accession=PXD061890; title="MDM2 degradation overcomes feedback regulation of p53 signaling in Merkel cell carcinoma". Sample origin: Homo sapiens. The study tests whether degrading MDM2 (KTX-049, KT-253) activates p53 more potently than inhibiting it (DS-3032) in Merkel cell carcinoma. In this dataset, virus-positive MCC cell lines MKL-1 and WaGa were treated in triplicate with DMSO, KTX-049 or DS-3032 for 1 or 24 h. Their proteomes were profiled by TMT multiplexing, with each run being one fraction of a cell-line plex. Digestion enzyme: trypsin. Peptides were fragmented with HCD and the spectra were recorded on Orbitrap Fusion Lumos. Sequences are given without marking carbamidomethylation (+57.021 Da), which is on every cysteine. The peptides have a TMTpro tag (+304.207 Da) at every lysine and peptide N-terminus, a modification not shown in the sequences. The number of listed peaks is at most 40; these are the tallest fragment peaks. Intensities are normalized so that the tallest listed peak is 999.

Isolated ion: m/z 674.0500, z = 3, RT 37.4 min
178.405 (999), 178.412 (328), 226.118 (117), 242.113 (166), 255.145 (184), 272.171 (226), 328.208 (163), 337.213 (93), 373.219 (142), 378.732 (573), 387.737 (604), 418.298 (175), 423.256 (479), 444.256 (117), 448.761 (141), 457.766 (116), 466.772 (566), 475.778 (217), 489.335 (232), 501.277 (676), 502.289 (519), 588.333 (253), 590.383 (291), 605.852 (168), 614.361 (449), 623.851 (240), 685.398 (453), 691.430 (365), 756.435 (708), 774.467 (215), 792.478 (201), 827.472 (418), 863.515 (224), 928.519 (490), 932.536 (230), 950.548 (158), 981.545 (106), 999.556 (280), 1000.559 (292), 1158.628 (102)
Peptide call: IATTTASAATAAAIGATPR
Estimated confidence: high, 99%
PTMs: only the fixed ones
Chemical formula: C80[13C]7H151N23[15N]2O29
Calculated monoisotopic mass: 2019.1285 Da
Matched intensity: 53%
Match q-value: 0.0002
Protein: Nuclear mitotic apparatus protein 1 (NUMA1, Q14980)
Species: Homo sapiens
Observed mass: 2019.128 Da
Marked peaks:
ion	m/z
y2-NH3	255.145
y2	272.171
y3	373.219
b1	418.298
y4	444.256
b2	489.335
y5	501.277
b3	590.383
y6	614.361
y7	685.398
b4	691.430
y8	756.435
b5-H2O	774.467
b5	792.478
y9	827.472
b6	863.515
y10	928.519
b7-H2O	932.536
b7	950.548
y11-H2O	981.545
y11	999.556
y11 13C	1000.559